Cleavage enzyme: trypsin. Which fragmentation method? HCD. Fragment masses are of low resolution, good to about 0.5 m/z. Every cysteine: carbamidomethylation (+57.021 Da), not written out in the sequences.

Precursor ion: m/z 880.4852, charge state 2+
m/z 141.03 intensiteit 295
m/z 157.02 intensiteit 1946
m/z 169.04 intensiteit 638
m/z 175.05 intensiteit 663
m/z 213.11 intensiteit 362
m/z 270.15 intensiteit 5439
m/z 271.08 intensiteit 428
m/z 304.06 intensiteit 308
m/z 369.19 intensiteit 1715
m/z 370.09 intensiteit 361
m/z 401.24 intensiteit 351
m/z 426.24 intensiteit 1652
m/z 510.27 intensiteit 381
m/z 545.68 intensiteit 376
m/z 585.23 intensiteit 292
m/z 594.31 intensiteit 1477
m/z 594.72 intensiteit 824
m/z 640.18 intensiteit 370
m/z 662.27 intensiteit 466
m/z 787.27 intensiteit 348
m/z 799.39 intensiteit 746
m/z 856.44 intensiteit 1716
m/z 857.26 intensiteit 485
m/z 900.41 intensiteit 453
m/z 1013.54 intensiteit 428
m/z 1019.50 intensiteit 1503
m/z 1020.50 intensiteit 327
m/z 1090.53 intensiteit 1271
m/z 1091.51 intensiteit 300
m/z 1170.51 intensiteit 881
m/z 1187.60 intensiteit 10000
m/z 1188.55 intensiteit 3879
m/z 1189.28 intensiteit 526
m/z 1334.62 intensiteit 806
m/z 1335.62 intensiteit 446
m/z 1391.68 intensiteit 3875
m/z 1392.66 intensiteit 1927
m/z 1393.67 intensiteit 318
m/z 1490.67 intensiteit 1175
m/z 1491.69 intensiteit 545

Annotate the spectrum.
y10 (1187.60); b2 (270.15); y10 13C (1188.55); y12 (1391.68); b1 (157.02); y12 13C (1392.66); y7 (856.44); b3 (369.19); b4 (426.24); y8 (1019.50); y10 2+ (594.31); y9 (1090.53); y13 (1490.67); y10-NH3 (1170.51); y11 (1334.62); y6 (799.39); y1 (175.05); y13 13C (1491.69); y7 13C (857.26); y5 (662.27); y11 13C (1335.62); y8 2+ (510.27); y9 2+ (545.68); b3 13C (370.09); y3 (401.24); y8 13C (1020.50); y9 13C (1091.51)

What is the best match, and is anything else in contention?
(carb)-LIVGFPAYGHNFILR
Match confidence: good, 90%

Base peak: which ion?
m/z 1187.60 is due to y10, that is, the last 10 residues (PAYGHNFILR), charge 1+.

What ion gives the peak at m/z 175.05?
Ion: y1. m/z: 175.05. Corresponds to the last residue (R), charge 1+.